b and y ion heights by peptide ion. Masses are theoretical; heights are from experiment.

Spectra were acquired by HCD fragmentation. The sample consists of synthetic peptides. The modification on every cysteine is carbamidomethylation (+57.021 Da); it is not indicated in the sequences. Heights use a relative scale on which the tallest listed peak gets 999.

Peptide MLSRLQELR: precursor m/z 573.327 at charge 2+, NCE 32
175.12,480 "y1"; 245.13,130 "b2"; 288.20,999 "y2"; 332.16,30 "b3"; 407.75,20 "y6(2+)"; 417.25,40 "y3"
451.26,40 "y7(2+)"; 486.27,20 "b8(2+)"; 488.26,60 "b4"; 507.81,30 "y8(2+)"; 545.30,120 "y4"; 601.35,40 "b5"
658.39,160 "y5"; 729.41,90 "b6"; 858.45,869 "b7"; 971.53,220 "b8"

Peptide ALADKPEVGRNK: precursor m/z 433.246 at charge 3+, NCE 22
185.13,120 "b2"; 287.18,20 "y5(2+)"; 400.22,10 "y7(2+)"; 464.27,60 "y8(2+)"; 474.28,10 "y4"; 521.79,70 "y9(2+)"
557.30,999 "y10(2+)"; 613.85,70 "y11(2+)"; 799.44,30 "y7"

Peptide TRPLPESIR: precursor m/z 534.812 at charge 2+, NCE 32
175.12,370 "y1"; 258.16,400 "b2"; 283.18,20 "b5(2+)"; 288.20,20 "y2"; 301.17,40 "y5(2+)"; 375.24,200 "y3"
391.21,30 "b7(2+)"; 406.24,80 "y7(2+)"; 468.29,80 "b4"; 484.29,60 "y8(2+)"; 504.28,10 "y4"; 601.33,250 "y5"
694.39,160 "b6"; 714.41,30 "y6"; 781.42,130 "b7"; 811.47,999 "y7"; 894.50,90 "b8"

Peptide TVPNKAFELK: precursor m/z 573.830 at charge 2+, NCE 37
147.11,500 "y1"; 201.12,410 "b2"; 260.20,579 "y2"; 368.22,20 "y6(2+)"; 389.24,110 "y3"; 425.25,170 "y7(2+)"
473.77,969 "y8(2+)"; 536.31,410 "y4"; 607.34,569 "y5"; 735.44,480 "y6"; 849.48,490 "y7"; 946.54,999 "y8"
1045.60,20 "y9"

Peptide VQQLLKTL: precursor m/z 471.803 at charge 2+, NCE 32
132.10,200 "y1"; 228.13,999 "b2"; 233.15,360 "y2"; 356.19,290 "b3"; 361.24,699 "y3"; 422.27,40 "y7(2+)"
469.28,130 "b4"; 474.33,300 "y4"; 582.36,70 "b5"; 587.41,210 "y5"; 715.47,410 "y6"; 811.50,60 "b7"
843.53,60 "y7"

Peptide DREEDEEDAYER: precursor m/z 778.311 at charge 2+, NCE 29
175.12,200 "y1"; 272.14,30 "b2"; 304.16,20 "y2"; 401.18,20 "b3"; 467.22,30 "y3"; 509.68,20 "b8(2+)"
530.22,70 "b4"; 538.26,450 "y4"; 545.20,10 "b9(2+)"; 645.25,310 "b5"; 653.29,80 "y5"; 720.80,999 "y11(2+)"
774.29,40 "b6"; 782.33,80 "y6"; 903.33,90 "b7"; 911.37,280 "y7"; 1018.36,380 "b8"; 1026.40,110 "y8"
1089.40,90 "b9"; 1155.44,60 "y9"; 1252.46,50 "b10"; 1284.49,80 "y10"; 1381.50,100 "b11"

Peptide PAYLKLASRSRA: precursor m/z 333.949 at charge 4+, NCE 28
169.10,270 "b2"; 254.15,10 "y7(3+)"; 288.66,170 "y5(2+)"; 296.85,10 "y8(3+)"; 324.18,529 "y6(2+)"; 332.16,360 "b3"
334.20,170 "b9(3+)"; 334.55,40 "y9(3+)"; 343.72,20 "b6(2+)"; 363.21,10 "b10(3+)"; 380.72,999 "y7(2+)"; 388.90,170 "y10(3+)"
412.58,190 "y11(3+)"; 444.77,450 "y8(2+)"; 501.31,539 "y9(2+)"; 582.85,120 "y10(2+)"

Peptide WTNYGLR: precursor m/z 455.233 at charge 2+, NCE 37
175.12,569 "y1"; 288.13,40 "b2"; 288.20,120 "y2"; 345.22,440 "y3"; 508.29,509 "y4"; 622.33,869 "y5"
723.38,999 "y6"